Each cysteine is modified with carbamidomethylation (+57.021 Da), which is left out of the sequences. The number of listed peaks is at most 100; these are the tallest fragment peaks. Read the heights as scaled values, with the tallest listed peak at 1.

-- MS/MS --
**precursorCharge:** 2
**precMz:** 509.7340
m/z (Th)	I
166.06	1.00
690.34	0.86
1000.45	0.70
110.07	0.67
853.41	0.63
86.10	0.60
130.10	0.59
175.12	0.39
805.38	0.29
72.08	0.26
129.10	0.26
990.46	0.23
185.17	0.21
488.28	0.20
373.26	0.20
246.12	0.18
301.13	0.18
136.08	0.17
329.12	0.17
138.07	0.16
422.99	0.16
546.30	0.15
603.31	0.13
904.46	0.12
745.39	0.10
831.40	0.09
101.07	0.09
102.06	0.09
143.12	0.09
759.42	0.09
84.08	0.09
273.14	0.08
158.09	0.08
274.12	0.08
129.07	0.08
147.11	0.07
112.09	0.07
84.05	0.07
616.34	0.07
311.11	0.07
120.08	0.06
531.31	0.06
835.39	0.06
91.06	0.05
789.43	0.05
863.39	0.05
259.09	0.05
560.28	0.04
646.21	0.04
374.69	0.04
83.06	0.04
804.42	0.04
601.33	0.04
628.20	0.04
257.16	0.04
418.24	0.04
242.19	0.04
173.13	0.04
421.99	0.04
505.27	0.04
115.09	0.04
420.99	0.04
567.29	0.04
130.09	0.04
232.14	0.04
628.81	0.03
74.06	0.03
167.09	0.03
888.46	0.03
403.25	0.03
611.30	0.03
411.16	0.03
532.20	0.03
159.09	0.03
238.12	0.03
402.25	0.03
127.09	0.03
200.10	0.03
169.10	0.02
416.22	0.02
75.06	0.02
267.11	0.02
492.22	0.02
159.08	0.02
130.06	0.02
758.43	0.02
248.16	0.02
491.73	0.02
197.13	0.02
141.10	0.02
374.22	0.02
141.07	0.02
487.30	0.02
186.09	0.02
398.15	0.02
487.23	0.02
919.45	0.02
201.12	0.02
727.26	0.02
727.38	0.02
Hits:
1) [+27.9949]-HYSDDVVR [90%]
PTMs: formylation on the N-terminus
Molecular formula: C43H63N13O16
Monoisotopic mass: 1017.4516 Da
Precursor error: +1.8 ppm
Backbone bonds with an ion: 6 of 7
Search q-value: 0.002
Neutral mass: 1017.453 Da
Stretches of unproven order: none
Peak labels: 175.12 y1, 373.26 y3, 488.28 y4, 603.31 y5, 690.34 y6, 853.41 y7, 166.06 b1, 329.12 b2, 646.21 b5, 158.09 y1-NH3, 257.16 y2-NH3, 835.39 y7-H2O, 311.11 b2-H2O, 398.15 b3-H2O, 628.20 b5-H2O, 727.26 b6-H2O, 138.07 a1, 301.13 a2, 72.08 imm(V), 110.07 imm(H), 112.09 imm(R-NH3), 136.08 imm(Y)

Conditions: Sampled organism(s): Pseudomonas aeruginosa BWHPSA046. Experimental condition: strain: PAO1; material: total cell lysate; extract: streptavidin enrichment of desthiobiotin-clicked proteins. The sample was digested using trypsin. Spectra were acquired on Q Exactive Plus. Fragment peaks have been charge-reduced to 1+ wherever their charge could be determined.